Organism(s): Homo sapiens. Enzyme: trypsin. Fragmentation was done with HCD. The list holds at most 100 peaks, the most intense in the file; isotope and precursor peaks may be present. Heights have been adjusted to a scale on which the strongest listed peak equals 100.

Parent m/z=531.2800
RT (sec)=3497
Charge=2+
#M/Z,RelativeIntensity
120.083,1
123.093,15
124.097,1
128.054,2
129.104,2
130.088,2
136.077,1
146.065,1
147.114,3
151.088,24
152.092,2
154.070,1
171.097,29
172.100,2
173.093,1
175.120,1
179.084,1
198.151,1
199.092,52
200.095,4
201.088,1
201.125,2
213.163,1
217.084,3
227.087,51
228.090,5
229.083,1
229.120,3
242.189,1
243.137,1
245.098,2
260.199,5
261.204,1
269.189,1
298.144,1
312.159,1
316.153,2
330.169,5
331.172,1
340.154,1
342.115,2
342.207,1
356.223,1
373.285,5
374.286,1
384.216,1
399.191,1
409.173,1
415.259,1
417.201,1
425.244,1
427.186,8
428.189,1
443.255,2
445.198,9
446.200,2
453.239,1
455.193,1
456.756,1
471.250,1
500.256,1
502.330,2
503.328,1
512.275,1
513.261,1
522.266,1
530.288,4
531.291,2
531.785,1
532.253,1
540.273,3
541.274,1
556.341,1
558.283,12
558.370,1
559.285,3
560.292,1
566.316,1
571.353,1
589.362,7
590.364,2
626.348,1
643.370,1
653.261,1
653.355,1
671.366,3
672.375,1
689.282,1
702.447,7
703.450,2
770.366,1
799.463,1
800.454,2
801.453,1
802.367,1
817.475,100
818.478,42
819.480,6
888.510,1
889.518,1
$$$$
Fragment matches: 129.104 = y1-H2O, 130.088 = y1-NH3, 146.065 = a1, 147.114 = y1, 201.125 = int LS, 217.084 = int SE, 227.087 = b2-H2O, 228.090 = b2-H2O+i, 229.120 = int DL, 242.189 = y2-H2O, 243.137 = int EL, 245.098 = b2, 260.199 = y2, 261.204 = y2+i, 298.144 = int DLS-H2O, 312.159 = int LSE-H2O, 316.153 = int DLS, 330.169 = int LSE, 331.172 = int LSE+i, 342.115 = b3-H2O, 356.223 = int ELL, 373.285 = y3, 374.286 = y3+i, 443.255 = int LSEL, 445.198 = int DLSE, 446.200 = int DLSE+i, 502.330 = y4, 571.353 = y5-H2O, 589.362 = y5, 590.364 = y5+i, 689.282 = b6, 702.447 = y6, 703.450 = y6+i, 799.463 = y7-H2O, 800.454 = y7-NH3, 801.453 = y7-NH3+i, 802.367 = b7, 817.475 = y7, 818.478 = y7+i, 819.480 = y7+2i, 888.510 = y8, 889.518 = y8+i
Likeliest peptide: (+42.01)-MADLSELLK, 90%
PTMs: acetylation on the N-terminus
Cleavages seen: 8 of 8
Protein: Heme oxygenase 2 (HMOX2, P30519)
Position in protein: 30-38
Protein's organism: Homo sapiens
Stretches of unproven order: none